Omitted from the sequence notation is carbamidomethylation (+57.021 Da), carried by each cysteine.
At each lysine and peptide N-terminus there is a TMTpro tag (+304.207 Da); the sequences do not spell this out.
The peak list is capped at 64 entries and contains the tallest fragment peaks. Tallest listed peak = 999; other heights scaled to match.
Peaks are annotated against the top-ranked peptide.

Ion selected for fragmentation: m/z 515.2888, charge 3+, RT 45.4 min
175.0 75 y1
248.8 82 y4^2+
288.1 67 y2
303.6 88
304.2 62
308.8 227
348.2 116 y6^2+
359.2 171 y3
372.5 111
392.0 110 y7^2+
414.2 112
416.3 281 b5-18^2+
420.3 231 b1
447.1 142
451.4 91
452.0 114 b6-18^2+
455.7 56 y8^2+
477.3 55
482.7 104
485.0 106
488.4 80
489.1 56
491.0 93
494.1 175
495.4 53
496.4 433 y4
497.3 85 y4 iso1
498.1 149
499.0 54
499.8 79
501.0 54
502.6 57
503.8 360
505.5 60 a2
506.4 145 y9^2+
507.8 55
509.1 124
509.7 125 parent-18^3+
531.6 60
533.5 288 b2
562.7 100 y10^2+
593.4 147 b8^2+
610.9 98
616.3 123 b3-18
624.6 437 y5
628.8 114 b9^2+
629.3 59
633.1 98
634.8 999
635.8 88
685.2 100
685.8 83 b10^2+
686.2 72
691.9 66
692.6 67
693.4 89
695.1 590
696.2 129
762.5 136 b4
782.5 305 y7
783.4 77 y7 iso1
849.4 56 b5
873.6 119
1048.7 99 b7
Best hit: DITQSAQHALR, probability 99%
Mods: only the fixed ones
Monoisotopic mass: 1542.8439 Da
Cleavages seen: 10 of 10
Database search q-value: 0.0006
Protein match: Interleukin enhancer-binding factor 3 (Ilf3, Q9Z1X4)
Measured neutral mass: 1542.845 Da
Cleavage: one end was not made by the enzyme

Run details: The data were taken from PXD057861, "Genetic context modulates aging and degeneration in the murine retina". This sample is of Mus musculus origin. Sample details: material: retina; mixed conditions: nine mouse strains at 4, 12 and 18 months, both sexes, plus pooled carrier channel. Cleavage enzyme: trypsin. Instrument: Orbitrap Eclipse (fragmentation by CID). Fragment tolerance: 0.5 m/z.